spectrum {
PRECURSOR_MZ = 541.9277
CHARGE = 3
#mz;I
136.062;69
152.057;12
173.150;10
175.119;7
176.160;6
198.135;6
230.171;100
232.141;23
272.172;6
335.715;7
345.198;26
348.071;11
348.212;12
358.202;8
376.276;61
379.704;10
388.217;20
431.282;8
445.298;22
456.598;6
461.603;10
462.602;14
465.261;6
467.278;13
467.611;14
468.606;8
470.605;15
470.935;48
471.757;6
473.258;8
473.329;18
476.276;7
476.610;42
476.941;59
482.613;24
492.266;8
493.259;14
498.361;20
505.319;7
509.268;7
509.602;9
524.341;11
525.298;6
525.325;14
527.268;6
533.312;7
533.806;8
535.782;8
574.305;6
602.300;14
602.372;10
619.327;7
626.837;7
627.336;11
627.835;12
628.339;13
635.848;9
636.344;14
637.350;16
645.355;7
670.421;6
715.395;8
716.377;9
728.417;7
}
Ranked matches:
* [TMT6plex]-DQERS[Phospho]RS[Phospho]K[TMT6plex] | 99%
PTMs: a TMT 6/10/11-plex tag on the N-terminus, phosphorylation on S5, phosphorylation on S7 and a TMT 6/10/11-plex tag on K8; Formula: C54[13C]8H110N18[15N]2O26P2; Bond coverage: 5 of 7; Species: Mus musculus; Precursor neutral mass: 1622.761 Da
Annotated peaks:
ion	m/z
intact tag	230.171
b1	345.198
y1	376.276
b4²⁺	379.704
y2-H3PO4	445.298
b2	473.258
b6-H3PO4²⁺	492.266
precursor-H3PO4³⁺	509.268
precursor-H3PO4³⁺ M+1	509.602
a3	574.305
b3	602.300

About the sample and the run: Organism: Mus musculus. Recorded for this sample: strain: C57BL/6J; material: pancreatic islets.